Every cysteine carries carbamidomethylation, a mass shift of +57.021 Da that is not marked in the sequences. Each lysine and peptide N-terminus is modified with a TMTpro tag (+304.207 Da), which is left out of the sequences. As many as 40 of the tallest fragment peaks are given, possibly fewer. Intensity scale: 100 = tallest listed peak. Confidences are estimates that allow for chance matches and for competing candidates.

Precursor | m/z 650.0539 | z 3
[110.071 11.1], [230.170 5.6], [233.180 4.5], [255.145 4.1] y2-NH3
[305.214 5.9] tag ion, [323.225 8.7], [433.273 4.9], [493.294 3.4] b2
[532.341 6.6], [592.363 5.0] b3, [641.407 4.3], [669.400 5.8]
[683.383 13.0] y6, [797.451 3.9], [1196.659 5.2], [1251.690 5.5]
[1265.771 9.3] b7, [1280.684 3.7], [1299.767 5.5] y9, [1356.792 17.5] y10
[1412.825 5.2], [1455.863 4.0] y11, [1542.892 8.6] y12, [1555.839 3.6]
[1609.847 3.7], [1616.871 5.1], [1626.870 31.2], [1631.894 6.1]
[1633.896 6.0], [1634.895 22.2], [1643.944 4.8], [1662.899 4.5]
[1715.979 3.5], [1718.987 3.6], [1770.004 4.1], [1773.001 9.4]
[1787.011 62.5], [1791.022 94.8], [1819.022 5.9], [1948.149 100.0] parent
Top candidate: TSVGPSKPVSQPR, high
Chemical formula: C73[13C]14H148N20[15N]4O25; Calculated mass: 1947.1399 Da; Share of listed intensity explained: 34%; Cleavages seen: 5 of 12; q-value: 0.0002

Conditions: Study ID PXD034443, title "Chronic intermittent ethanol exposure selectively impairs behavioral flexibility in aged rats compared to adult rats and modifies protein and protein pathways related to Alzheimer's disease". The sample material stems from Rattus norvegicus. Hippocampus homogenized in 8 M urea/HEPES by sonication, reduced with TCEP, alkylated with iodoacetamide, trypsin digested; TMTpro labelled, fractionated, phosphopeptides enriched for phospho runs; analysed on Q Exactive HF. Sample conditions: material: hippocampus; time: aged (70 weeks old at start); tmt mix: ethanol gavage and water gavage rats; fraction: 11. Proteolytic enzyme: trypsin. Spectra from Q Exactive HF.